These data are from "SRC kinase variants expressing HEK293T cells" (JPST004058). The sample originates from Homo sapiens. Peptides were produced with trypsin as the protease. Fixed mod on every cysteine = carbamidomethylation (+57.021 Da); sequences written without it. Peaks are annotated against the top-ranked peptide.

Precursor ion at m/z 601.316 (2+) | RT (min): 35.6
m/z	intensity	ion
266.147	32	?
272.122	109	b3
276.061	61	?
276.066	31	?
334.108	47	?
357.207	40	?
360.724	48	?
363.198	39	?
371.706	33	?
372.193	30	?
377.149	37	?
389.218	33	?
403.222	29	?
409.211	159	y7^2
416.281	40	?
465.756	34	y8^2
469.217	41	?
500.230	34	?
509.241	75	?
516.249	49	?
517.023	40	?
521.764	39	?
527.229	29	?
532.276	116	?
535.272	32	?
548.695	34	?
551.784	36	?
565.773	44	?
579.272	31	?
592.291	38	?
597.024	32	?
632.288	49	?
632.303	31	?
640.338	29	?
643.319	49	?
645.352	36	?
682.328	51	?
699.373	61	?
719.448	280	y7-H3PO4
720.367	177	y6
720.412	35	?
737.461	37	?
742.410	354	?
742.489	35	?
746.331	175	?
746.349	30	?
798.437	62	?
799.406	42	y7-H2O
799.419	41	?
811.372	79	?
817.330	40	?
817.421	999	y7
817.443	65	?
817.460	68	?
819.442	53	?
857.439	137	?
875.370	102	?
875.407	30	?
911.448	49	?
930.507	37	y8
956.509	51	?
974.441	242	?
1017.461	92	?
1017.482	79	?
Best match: EAALPPVS[Phospho]PLK
Estimated confidence: 0.90
Competing matches: none close
Elemental formula: C52H89N12O18P
Calculated mass: 1200.6155 Da
Explained intensity: 36%
Protein: Eukaryotic translation initiation factor 4 gamma 1 (EIF4G1, Q04637)
Stretches of unproven order: E1-A3, P6-K11